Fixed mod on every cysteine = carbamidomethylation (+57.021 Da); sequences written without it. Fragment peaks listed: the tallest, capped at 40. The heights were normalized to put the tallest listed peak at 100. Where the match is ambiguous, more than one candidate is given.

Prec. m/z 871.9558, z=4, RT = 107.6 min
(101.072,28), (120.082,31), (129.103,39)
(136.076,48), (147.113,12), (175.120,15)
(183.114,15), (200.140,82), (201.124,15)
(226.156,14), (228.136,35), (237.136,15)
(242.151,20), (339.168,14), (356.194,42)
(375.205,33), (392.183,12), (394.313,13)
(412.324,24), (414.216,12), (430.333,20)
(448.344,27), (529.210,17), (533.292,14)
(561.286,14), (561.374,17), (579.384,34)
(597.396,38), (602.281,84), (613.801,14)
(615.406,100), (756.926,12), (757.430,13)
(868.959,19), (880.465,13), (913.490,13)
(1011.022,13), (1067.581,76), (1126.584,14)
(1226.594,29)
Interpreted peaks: y5 = 602.281, y11 = 1226.594, y11^2 = 613.801, y16^2 = 868.959, y18^2 = 1011.022, b2 = 228.136, b3 = 356.194, b3-17 = 339.168, a2 = 200.140, int(KP) = 226.156, int(LQ) = 242.151, int(LDY) = 392.183, imm(Q) = 101.072, imm(F) = 120.082, imm(Y) = 136.076
Best candidate: NLQLDYVDLYLIHFPVSVKPGEEVIPKDEN at M+1
Posterior probability: 60%
Neutral mass: 3483.794 Da (M+1 peak)

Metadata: Taxonomy: Homo sapiens. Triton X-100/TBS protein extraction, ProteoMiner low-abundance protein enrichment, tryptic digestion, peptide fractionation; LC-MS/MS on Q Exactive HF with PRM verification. Sample details: material: bladder tissue; method: LC-MS/MS, Q Exactive HF. The spectra were recorded with HCD fragmentation.